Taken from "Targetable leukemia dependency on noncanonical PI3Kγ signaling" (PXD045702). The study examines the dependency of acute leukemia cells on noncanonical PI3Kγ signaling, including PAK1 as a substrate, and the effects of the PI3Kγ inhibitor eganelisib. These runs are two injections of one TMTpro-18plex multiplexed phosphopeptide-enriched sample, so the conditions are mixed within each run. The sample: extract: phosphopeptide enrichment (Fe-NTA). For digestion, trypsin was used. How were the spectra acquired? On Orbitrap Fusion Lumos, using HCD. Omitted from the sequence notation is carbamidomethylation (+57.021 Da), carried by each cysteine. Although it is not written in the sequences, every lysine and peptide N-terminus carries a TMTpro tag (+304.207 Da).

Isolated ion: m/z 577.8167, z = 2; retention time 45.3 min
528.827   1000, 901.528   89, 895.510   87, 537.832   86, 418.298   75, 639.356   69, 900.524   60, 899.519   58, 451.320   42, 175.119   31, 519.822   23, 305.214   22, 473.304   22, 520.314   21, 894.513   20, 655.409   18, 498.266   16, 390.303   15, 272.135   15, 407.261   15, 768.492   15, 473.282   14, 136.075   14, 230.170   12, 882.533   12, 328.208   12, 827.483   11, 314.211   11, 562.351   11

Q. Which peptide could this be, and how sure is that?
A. LPS(+79.97)ALNR, 99%

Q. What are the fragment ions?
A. y1 (175.12), y2-NH3 (272.14), tag ion (305.21), a1 (390.30), b1 (418.30), y4 (473.28), precursor-H3PO4^2 (528.83), y6-H3PO4 (639.36), b4-H3PO4 (655.41), b5-H3PO4 (768.49), b6-H3PO4 (882.53)

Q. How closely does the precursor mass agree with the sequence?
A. The expected m/z is 577.8163, making the error +0.6 ppm.

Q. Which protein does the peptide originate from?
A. CREB-regulated transcription coactivator 2 (CRTC2, Q53ET0), residues 162 to 168.